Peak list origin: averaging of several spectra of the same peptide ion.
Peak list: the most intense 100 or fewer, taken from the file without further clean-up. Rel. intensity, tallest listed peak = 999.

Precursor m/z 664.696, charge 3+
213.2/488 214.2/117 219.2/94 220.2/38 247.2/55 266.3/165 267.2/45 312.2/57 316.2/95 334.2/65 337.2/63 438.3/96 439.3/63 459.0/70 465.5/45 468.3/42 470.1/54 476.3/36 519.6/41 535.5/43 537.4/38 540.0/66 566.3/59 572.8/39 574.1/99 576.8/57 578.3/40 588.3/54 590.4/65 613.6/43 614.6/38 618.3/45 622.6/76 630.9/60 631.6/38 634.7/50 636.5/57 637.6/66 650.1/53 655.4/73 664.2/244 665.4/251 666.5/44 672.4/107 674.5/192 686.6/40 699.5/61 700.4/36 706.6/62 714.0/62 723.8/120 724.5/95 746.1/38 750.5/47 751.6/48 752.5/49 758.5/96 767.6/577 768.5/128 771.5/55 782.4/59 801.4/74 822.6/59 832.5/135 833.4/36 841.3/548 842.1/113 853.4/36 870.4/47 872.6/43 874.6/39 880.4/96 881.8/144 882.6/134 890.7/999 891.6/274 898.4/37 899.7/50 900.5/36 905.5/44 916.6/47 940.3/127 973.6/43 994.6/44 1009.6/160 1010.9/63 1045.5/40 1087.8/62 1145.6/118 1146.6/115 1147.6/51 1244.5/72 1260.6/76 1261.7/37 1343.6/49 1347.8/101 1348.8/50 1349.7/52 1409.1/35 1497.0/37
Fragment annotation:
m/z 266.3: y2+ +L(+6)K
m/z 337.2: y3+ +A
m/z 438.3: y4+ +T
m/z 537.4: y5+ +V
m/z 636.5: y6+ +V
m/z 751.6: y7+ +D
m/z 880.4: y8+ +E
m/z 1009.6: y9+ +E
m/z 574.1: y10++ +H
m/z 1260.6: y11+ +N
m/z 630.9: y11++
m/z 1347.8: y12+ +S
m/z 674.5: y12++
m/z 723.8: y13++ +V
m/z 767.6: y14++ +S
m/z 841.3: y15++ +F
m/z 890.7: y16++ +V
m/z 940.3: y17++ +V
m/z 213.2: b2+ +IV
m/z 312.2: b3+ +V
m/z 758.5: y14-H2O++
m/z 1261.7: y11+ iso1
m/z 1348.8: y12+ iso1
Possible sequences:
1) IVVFSVSNHEEDVVTAL(+6)K [near certain]
Formula: C83[13C]6H144N22O29
Share of listed intensity explained: 45%
Protein match: Nitrate/nitrite response regulator protein NarL (narL, P0AF28)
Location: 83-100

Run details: Taxon: Escherichia coli. Fragmentation = HCD. Fragment masses are of low resolution, good to about 0.5 m/z.